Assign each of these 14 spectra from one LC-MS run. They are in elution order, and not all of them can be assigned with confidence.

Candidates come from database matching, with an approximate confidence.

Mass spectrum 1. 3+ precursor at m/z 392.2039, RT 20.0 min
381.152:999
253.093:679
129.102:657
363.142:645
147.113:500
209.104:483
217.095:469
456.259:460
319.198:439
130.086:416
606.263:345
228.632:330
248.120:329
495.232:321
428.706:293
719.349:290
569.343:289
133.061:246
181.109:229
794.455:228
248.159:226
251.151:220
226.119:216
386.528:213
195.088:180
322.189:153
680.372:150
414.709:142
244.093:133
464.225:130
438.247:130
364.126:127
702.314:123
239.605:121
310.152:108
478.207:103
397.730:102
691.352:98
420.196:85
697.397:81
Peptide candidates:
* HDQPQLHATK | 95%
What each peak is: y1 147.11 | y2 248.16 | y3 319.20 | y4 456.26 | y4++ 228.63 | y5 569.34 | y6 697.40 | y7 794.46 | y7++ 397.73 | b2 253.09 | b3 381.15 | b4 478.21 | b4++ 239.61 | b5 606.26 | b6 719.35 | b7++ 428.71 | b8++ 464.23 | y1-H2O 129.10 | y1-NH3 130.09 | y4-H2O 438.25 | y6-NH3 680.37 | b3-H2O 363.14 | b3-NH3 364.13 | b6-NH3 702.31 | b7-NH3++ 420.20 | a6 691.35 | precursor-NH3+++ 386.53 | internal HA-CO 181.11 | internal HA 209.10 | internal QP 226.12 | internal DQ 244.09 | internal LH 251.15 | internal HAT 310.15 | internal LHA 322.19

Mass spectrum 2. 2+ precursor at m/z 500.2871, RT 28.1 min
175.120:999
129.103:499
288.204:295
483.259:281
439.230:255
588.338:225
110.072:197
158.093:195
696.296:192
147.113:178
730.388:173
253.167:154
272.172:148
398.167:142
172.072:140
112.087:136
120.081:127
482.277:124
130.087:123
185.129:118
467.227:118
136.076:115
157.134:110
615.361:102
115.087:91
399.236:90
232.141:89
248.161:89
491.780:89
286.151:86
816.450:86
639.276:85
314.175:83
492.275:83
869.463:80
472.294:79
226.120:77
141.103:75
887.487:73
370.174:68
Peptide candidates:
* IRDVQGVGR | 99%
What each peak is: y1 175.12 | y2 232.14 | y6 615.36 | y7 730.39 | y1-NH3 158.09 | y8-NH3 869.46 | b2-NH3 253.17 | precursor-NH3++ 491.78 | immonium R-NH3 112.09

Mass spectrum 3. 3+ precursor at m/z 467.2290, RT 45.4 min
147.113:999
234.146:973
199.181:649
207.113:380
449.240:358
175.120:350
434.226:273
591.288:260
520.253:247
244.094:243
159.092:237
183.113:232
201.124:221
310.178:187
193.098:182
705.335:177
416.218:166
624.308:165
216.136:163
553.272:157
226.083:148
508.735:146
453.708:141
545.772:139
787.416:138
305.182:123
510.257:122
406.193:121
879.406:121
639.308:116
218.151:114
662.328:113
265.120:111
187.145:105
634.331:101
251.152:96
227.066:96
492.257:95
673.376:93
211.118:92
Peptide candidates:
* ARYEAANWQYK | 99%
What each peak is: y1 147.11 | y2 310.18 | y4 624.31 | b4 520.25 | b5 591.29 | b6 662.33 | b2-NH3 211.12 | a4 492.26 | a6 634.33 | immonium W 159.09

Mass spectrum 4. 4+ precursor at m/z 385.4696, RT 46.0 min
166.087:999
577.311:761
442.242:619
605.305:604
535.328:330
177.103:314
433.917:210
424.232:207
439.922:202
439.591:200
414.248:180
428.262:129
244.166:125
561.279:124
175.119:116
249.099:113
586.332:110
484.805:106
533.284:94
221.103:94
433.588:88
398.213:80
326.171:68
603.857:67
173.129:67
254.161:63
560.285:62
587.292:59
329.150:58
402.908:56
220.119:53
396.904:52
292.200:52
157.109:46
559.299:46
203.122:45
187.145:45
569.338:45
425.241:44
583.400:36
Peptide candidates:
* GFQHTILRPTNVR | 99%
What each peak is: y1 175.12 | y5 586.33 | y7++ 428.26 | y8++ 484.81 | y9++ 535.33 | y10++ 603.86 | y10+++ 402.91 | y1-H2O 157.11 | a2 177.10

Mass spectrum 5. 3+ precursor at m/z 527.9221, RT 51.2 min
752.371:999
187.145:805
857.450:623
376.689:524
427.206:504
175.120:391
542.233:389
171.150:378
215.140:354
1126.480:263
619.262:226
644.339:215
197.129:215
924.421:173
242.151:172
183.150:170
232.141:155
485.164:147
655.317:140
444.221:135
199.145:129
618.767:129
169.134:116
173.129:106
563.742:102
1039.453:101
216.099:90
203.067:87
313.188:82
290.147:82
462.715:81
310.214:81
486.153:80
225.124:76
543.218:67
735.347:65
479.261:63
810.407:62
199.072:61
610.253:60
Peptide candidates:
* ITIQSDGDPIDHDR | 99%
What each peak is: y1 175.12 | y2 290.15 | y3 427.21 | y4 542.23 | y5 655.32 | y6 752.37 | y6++ 376.69 | y8 924.42 | y8++ 462.72 | y9 1039.45 | y10 1126.48 | y10++ 563.74 | b2 215.14 | y6-NH3 735.35 | y11-H2O++ 618.77 | y11-NH3++ 619.26 | b2-H2O 197.13 | b3-H2O 310.21 | a2 187.15 | internal SD 203.07 | internal QS 216.10 | internal IQ 242.15
Probably co-isolated: VVGGVTVPDGR, 2+, precursor 528.30. Ions: b2 199.15 | y2 232.14 | b4 313.19 | y4 444.22 | y6 644.34 | y9 857.45

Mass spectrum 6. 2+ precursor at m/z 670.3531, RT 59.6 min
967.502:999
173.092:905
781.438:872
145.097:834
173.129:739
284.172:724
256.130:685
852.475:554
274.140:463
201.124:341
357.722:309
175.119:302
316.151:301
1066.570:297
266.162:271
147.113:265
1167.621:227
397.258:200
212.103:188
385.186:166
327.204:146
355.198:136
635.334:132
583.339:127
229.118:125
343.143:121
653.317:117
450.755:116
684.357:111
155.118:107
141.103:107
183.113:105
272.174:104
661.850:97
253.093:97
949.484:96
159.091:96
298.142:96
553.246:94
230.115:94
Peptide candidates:
* TATVDAPTWIHK | 99%
What each peak is: y1 147.11 | y2 284.17 | y3 397.26 | y4 583.34 | y6 781.44 | y7 852.48 | y8 967.50 | y9 1066.57 | y10 1167.62 | b2 173.09 | b3 274.14 | y2-H2O 266.16 | y8-H2O 949.48 | b3-H2O 256.13 | b4-H2O 355.20 | a2 145.10 | internal TV-CO 173.13 | internal TV-H2O 183.11 | internal TV 201.12 | internal TVD-H2O 298.14 | internal TVD 316.15 | internal PTW 385.19 | internal PTWIH 635.33 | immonium W 159.09

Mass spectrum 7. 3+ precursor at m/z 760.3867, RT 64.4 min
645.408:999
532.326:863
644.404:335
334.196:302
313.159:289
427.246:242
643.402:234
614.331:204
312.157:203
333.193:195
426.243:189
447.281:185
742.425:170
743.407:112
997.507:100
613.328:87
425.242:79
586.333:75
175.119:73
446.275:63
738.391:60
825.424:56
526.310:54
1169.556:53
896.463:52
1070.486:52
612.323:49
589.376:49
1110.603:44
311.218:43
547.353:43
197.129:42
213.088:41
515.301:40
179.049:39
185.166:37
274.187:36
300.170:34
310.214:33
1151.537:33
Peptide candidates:
* VIYHPDEDTVITASPDHTIR | 90%
What each peak is: y1 175.12 | y4 526.31 | y6 738.39 | y7 825.42 | y8 896.46 | y9 997.51 | y10 1110.60 | b9 1070.49 | b10 1169.56 | b10-H2O 1151.54 | a2 185.17

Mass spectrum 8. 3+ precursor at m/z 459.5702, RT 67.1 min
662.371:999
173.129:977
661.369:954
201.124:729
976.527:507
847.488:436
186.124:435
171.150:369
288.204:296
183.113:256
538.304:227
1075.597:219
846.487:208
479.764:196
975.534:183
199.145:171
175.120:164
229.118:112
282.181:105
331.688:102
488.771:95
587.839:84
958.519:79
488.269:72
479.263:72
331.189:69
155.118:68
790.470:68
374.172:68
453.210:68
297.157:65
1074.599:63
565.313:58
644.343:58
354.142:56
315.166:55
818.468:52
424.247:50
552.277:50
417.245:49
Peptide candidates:
* THDVVQQFAGFK | 85%
What each peak is: b3 354.14 | b4 453.21 | b5 552.28
Probably co-isolated: VTVVEGKPFELR, 3+, precursor 458.60. Ions: y1 175.12 | b2 201.12 | y2 288.20 | y3 417.25 | y5 661.37 | y7 846.49 | y9 1074.60

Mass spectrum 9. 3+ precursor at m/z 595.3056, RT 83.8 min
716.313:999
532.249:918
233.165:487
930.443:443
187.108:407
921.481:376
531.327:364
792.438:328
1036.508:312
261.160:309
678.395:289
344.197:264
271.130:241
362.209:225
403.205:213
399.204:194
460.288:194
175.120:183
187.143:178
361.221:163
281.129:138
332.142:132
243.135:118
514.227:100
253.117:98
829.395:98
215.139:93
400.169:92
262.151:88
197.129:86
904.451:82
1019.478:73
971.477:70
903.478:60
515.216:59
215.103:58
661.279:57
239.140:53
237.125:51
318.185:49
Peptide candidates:
* DVSGVELLMNNHQSLK | 60%
What each peak is: y8 971.48 | b2 215.10 | a2 187.11

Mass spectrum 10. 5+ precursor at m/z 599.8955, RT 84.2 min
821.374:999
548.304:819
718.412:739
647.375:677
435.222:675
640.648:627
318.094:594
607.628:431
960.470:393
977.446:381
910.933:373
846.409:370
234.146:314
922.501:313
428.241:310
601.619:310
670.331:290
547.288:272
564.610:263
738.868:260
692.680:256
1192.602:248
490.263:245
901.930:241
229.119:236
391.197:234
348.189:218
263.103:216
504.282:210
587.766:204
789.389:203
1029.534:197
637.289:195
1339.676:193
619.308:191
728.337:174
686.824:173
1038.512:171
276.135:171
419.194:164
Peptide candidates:
* SDDIKFDVGVVENTHFYSSHAVISNSK | 99%
What each peak is: y2 234.15 | y3 348.19 | y4 435.22 | y5 548.30 | y6 647.38 | y7 718.41 | y8++ 428.24 | y10 1029.53 | y11 1192.60 | y12 1339.68 | y12++ 670.33 | y13++ 738.87 | y14++ 789.39 | y15++ 846.41 | y15+++ 564.61 | y16++ 910.93 | y16+++ 607.63 | y17++ 960.47 | y17+++ 640.65 | y19++ 1038.51 | y19+++ 692.68 | b3 318.09 | b7 821.37 | y16-H2O++ 901.93 | internal DI 229.12 | internal FD 263.10 | internal KFD 391.20 | internal FDVG 419.19 | internal DIKF 504.28

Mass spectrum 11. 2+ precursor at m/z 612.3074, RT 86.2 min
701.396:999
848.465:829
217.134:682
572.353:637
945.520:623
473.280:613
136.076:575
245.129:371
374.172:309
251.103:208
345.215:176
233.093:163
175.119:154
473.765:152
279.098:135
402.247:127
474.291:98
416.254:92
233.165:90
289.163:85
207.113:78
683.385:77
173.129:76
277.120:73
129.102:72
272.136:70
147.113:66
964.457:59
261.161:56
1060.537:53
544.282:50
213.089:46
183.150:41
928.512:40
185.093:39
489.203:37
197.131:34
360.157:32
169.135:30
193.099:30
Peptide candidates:
* YDPFEVAINR | 99%
What each peak is: y1 175.12 | y2 289.16 | y3 402.25 | y4 473.28 | y5 572.35 | y6 701.40 | y7 848.47 | y8 945.52 | y9 1060.54 | b2 279.10 | y2-NH3 272.14 | y6-H2O 683.39 | a2 251.10 | internal DP-CO 185.09 | internal DP 213.09 | internal PF-CO 217.13 | internal PF 245.13 | internal FE 277.12 | internal DPF 360.16 | internal PFE 374.17 | internal DPFE 489.20 | internal PFEVA 544.28 | immonium Y 136.08

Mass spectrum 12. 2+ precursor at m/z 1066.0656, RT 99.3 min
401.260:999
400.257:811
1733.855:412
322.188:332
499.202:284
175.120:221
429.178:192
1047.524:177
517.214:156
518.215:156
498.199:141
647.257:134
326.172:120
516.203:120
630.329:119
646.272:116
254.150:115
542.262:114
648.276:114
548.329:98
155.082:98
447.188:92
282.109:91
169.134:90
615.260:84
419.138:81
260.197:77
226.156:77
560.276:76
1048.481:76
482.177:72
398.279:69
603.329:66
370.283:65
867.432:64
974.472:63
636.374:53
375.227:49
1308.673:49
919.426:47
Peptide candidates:
* KLGVPAQETFQTIDLWER | 60%
What each peak is: y1 175.12 | y4 603.33 | y10 1308.67 | y14 1733.86 | y14++ 867.43 | b4 398.28 | a4 370.28

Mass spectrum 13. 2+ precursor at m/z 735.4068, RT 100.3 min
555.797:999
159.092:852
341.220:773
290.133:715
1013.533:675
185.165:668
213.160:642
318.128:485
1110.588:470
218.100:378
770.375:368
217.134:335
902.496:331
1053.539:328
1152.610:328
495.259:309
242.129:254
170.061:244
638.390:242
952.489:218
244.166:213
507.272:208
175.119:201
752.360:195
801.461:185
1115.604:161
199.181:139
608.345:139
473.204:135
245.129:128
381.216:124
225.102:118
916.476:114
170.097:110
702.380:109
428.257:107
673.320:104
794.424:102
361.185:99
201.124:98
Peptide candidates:
* LVFPPDYPLSPPK | 99%
What each peak is: y2 244.17 | y3 341.22 | y4 428.26 | y6 638.39 | y7 801.46 | y8 916.48 | y9 1013.53 | y9++ 507.27 | y10 1110.59 | y10++ 555.80 | b2 213.16 | a2 185.17 | internal LS 201.12 | internal FP-CO 217.13 | internal FP 245.13 | internal PPDY 473.20 | internal PDYPLS 673.32
Probably co-isolated: WMVTGTWINYAK, 2+, precursor 735.37. Ions: b2 318.13 | y3 381.22 | y4 495.26 | y5 608.35 | y6 794.42 | y8 952.49 | y9 1053.54 | y10 1152.61

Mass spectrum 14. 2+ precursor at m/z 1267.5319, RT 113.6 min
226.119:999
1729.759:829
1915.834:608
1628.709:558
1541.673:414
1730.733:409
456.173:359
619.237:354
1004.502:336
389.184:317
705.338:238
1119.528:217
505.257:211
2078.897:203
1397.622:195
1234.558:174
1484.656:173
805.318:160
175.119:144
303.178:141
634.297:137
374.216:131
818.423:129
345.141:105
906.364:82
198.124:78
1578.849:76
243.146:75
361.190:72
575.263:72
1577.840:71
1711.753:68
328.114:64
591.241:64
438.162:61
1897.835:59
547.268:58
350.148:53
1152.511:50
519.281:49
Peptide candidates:
* DDPQYWTSGSYDDWLAEMAGAR | 99%
What each peak is: y1 175.12 | y3 303.18 | y4 374.22 | y5 505.26 | y6 634.30 | y7 705.34 | y8 818.42 | y9 1004.50 | y10 1119.53 | y11 1234.56 | y12 1397.62 | y13 1484.66 | y14 1541.67 | y15 1628.71 | y16 1729.76 | y17 1915.83 | y18 2078.90 | y20++ 1152.51 | b3 328.11 | b4 456.17 | b5 619.24 | b6 805.32 | b7 906.36 | y16-H2O 1711.75 | y17-H2O 1897.84 | b4-H2O 438.16 | a5 591.24 | internal PQ-CO 198.12 | internal PQ 226.12 | internal YW 350.15 | internal PQY 389.18 | internal PQYW 575.26

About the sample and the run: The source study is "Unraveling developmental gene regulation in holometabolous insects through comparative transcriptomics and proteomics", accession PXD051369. Sample origin: Bombyx mori. Sample details: material: whole animal; time: pupa, day 3 post-pupation; stage: pupa. Digest: trypsin. Spectra from Orbitrap Exploris 480, fragmentation method HCD.